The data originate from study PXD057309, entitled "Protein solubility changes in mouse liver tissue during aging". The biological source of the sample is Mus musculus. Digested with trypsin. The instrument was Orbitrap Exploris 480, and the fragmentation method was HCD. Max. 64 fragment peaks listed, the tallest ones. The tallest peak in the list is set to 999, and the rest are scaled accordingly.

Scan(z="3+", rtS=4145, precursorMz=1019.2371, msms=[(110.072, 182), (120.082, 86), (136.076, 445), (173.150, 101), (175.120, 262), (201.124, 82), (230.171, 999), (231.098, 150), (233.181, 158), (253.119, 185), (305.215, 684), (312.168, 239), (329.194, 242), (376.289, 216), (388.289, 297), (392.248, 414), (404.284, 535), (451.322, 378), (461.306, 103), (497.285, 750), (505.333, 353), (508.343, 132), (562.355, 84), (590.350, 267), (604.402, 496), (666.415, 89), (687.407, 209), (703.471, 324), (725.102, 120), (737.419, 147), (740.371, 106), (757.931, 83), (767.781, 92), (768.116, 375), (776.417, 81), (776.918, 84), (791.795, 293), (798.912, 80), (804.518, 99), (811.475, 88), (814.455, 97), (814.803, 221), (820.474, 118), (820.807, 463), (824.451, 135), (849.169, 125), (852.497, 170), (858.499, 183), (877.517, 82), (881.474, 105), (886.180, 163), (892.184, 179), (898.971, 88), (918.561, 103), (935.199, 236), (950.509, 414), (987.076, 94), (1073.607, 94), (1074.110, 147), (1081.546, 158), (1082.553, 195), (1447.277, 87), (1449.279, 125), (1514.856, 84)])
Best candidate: [TMTpro]-VGEFSGANK[TMTpro]EK[TMTpro]LEASITEYA
How sure: 90%
Could also be: n/a
Modified residues: a TMTpro tag on the N-terminus, a TMTpro tag on K9 and a TMTpro tag on K11
Calculated mass: 3054.6695 Da
Mass error: +6.5 ppm
Explained intensity: 22%
Bond coverage: 8 of 19
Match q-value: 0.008
Source protein: Thioredoxin (Txn, P10639)
Protein positions: 86-105
Neutral mass: 3054.689 Da
Identified fragments: 120.082 (immonium F); 136.076 (immonium Y); 253.119 (y2); 305.215 (tag ion); 376.289 (a1); 404.284 (b1); 461.306 (b2); 562.355 (a3); 590.350 (b3); 737.419 (b4); 814.455 (b10^2); 824.451 (b5); 881.474 (b6)